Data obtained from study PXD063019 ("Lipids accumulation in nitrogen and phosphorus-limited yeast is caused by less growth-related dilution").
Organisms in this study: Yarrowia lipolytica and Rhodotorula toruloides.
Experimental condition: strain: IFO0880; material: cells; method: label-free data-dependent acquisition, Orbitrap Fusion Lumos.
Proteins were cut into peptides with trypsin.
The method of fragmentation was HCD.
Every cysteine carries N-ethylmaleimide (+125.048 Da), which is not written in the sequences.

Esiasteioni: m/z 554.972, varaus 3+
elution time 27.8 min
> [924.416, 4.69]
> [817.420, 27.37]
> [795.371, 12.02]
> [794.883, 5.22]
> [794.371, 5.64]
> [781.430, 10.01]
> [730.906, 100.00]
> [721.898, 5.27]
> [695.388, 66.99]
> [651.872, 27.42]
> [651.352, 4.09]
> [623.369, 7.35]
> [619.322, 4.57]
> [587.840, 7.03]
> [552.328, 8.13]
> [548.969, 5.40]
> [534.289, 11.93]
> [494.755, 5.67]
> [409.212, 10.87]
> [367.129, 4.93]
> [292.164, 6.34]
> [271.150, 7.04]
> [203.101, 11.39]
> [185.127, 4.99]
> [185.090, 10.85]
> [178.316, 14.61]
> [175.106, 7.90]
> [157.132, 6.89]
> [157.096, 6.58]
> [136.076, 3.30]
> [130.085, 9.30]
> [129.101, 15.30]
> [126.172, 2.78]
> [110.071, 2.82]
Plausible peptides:
* TTASGAAPIRLHPQSR: highly likely
Modified residues: none | Formula: C70H119N25O22 | Theoretical neutral mass: 1661.8962 Da | Share of listed intensity explained: 61% | Residues whose order the peaks leave open: P8-R16
Peak identities: y9^2+ = 552.33, y10^2+ = 587.84, y11^2+ = 623.37, y12^2+ = 651.87, y13^2+ = 695.39, y14^2+ = 730.91, y15^2+ = 781.43, b2 = 203.10, y14-H2O^2+ = 721.90, b2-H2O = 185.09, a2 = 175.11, precursor-H2O^3+ = 548.97, immonium H = 110.07